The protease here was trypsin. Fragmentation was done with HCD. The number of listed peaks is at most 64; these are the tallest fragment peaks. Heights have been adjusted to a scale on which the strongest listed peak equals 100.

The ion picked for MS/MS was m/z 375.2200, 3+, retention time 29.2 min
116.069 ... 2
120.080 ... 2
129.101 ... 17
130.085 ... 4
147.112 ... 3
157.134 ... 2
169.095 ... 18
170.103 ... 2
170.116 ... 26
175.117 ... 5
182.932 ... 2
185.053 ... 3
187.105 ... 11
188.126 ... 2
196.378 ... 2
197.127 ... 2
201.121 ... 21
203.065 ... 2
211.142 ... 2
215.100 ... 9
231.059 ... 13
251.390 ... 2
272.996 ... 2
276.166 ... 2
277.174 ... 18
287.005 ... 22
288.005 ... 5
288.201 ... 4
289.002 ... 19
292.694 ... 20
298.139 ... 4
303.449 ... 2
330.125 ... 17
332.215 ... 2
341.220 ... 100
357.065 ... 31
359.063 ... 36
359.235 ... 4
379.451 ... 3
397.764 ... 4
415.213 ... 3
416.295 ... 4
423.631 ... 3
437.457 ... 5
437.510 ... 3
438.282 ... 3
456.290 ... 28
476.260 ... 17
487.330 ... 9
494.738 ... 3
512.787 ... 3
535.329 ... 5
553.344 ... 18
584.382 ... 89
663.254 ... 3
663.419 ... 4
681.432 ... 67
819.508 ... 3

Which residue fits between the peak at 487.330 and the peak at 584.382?
Peak-to-peak difference 97.052; matches proline (P), residue mass 97.053.

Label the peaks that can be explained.
y1-H2O at 129.101, y1-NH3 at 130.085, y1 at 147.112, int(PA) at 169.095, a2 at 187.105, int(DD-CO) at 203.065, int(LP) at 211.142, b2 at 215.100, int(DD) at 231.059, y5(2+) at 292.694, b3 at 330.125, y6(2+) at 341.220, y7(2+) at 397.764, y3 at 416.295, y4 at 487.330, y9(2+) at 512.787, int(PPALR) at 535.329, y5 at 584.382, y6 at 681.432

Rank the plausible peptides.
VDDLPPALRK (99%)